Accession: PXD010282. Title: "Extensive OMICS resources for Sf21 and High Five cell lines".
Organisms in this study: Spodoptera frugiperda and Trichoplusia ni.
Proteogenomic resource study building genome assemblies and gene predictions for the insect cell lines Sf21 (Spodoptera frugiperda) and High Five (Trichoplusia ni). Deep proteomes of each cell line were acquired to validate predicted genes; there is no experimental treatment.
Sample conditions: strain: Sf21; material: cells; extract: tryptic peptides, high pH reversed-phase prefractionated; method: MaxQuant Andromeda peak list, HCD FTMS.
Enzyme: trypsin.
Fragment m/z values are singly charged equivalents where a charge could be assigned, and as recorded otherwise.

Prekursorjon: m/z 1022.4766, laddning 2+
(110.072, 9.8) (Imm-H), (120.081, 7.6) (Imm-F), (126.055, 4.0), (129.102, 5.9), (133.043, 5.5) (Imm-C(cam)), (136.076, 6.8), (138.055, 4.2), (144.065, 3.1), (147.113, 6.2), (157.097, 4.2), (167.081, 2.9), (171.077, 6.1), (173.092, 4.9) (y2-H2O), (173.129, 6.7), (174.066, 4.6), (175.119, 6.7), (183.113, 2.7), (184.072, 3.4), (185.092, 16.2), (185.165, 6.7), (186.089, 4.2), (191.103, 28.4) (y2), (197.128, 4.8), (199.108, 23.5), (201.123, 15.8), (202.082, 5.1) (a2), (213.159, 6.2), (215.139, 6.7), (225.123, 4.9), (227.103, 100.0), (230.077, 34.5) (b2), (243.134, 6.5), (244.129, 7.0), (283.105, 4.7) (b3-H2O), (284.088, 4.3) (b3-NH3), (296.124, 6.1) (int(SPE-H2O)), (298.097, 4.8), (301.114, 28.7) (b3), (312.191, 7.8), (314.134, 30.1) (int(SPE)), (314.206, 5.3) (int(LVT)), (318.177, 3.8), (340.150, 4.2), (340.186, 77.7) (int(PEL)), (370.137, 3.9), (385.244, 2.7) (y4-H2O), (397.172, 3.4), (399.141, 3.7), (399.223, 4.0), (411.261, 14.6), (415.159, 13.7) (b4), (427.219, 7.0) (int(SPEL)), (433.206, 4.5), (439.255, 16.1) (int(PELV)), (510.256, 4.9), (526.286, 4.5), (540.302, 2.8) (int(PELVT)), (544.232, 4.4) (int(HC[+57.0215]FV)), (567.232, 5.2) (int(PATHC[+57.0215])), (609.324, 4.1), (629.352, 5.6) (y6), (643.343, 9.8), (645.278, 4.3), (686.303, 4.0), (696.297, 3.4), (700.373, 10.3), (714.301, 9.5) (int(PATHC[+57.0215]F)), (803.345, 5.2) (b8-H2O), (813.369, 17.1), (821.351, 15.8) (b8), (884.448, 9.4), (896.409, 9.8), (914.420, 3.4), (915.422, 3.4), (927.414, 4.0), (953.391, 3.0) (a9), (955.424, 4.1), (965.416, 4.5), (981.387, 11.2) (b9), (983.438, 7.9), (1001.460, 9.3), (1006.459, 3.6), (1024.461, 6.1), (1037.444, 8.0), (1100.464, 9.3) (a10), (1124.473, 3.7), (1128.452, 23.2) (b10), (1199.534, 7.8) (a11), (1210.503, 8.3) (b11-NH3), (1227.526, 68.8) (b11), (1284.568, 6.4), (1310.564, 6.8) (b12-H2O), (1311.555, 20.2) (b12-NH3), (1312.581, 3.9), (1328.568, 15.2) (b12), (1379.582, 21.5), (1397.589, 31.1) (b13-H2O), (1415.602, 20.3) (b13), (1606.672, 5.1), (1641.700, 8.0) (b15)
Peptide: NDANPATHC[+57.0215]FVTSPELVTA 99%
Mods: carbamidomethylation on C9
Elemental formula: C87H134N24O31S
Explained intensity: 53%
Cleavages seen: 11 of 18
Specificity: one end was not made by the enzyme
Order not fixed by the main ion series: N1-D2, P5-H8, P14-E15, L16-V17, T18-A19